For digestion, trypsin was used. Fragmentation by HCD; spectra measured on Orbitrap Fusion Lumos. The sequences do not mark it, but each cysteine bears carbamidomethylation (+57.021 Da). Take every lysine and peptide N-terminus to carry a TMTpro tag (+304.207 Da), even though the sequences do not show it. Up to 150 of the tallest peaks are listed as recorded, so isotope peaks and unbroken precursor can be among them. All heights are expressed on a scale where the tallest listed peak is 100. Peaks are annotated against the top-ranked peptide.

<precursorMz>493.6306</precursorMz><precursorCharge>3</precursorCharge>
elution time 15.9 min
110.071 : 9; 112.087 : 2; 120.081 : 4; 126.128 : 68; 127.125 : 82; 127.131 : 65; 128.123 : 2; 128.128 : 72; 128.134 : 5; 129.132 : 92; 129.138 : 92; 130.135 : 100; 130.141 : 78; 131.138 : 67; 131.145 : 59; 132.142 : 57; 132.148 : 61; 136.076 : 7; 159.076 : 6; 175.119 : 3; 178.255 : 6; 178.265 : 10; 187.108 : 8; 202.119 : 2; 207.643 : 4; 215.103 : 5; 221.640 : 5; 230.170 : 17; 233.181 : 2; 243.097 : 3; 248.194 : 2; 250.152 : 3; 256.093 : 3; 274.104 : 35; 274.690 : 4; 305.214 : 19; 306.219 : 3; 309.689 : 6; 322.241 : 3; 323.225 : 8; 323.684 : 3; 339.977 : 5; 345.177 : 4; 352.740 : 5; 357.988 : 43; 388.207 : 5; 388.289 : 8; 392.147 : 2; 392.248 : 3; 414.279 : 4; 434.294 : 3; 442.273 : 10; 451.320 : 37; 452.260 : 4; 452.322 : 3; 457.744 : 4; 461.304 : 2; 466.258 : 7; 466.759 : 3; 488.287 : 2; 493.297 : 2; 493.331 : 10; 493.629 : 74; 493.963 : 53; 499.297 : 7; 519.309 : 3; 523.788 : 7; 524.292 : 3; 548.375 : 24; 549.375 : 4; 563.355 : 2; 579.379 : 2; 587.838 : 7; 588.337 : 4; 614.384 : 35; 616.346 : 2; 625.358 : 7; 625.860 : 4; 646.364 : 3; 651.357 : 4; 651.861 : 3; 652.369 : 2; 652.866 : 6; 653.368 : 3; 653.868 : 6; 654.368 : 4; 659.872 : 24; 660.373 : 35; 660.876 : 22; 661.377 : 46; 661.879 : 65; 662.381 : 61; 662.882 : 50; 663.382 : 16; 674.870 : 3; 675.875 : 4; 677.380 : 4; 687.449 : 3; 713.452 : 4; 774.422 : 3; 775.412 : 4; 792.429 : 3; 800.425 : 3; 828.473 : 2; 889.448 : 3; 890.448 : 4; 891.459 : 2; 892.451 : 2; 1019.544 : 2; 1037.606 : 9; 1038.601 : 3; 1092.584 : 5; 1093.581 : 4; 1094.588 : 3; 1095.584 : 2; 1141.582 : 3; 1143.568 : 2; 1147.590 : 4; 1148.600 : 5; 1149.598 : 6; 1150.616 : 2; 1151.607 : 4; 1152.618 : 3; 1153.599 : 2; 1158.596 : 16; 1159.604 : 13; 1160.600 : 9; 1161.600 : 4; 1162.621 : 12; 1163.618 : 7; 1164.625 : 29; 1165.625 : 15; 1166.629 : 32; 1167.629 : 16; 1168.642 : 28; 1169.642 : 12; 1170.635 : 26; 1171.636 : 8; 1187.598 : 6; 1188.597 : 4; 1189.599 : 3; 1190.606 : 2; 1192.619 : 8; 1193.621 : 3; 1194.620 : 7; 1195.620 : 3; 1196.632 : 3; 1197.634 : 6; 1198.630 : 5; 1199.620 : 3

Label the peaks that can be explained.
110.071 immonium H | 112.087 immonium R-NH3 | 120.081 immonium F | 126.128 reporter | 127.125 reporter | 127.131 reporter | 128.123 reporter | 128.128 reporter | 128.134 reporter | 129.132 reporter | 129.138 reporter | 130.135 reporter | 130.141 reporter | 131.138 reporter | 131.145 reporter | 132.142 reporter | 132.148 reporter | 221.640 b1^2 | 250.152 b2^2 | 274.690 y2^2 | 305.214 tag ion | 306.219 tag ion M+1 | 323.684 b3^2 | 352.740 y3^2 | 388.207 b4^2 | 414.279 a1 | 434.294 y1-NH3 | 442.273 b1 | 451.320 y1 | 452.322 y1 M+1 | 457.744 b5-NH3^2 | 466.258 b5^2 | 466.759 b5^2 M+1 | 493.629 p^3 | 493.963 p^3 M+1 | 499.297 b2 | 519.309 y6^2 | 548.375 y2 | 549.375 y2 M+1 | 646.364 b3 | 687.449 y3-NH3 | 775.412 b4 | 1037.606 y6 | 1038.601 y6 M+1

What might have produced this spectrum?
- HGFERPK	99%

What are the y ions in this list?
y1, y2, y3 and y6.

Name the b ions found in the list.
b1, b2, b3, b4 and b5.

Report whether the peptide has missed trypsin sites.
No site was missed.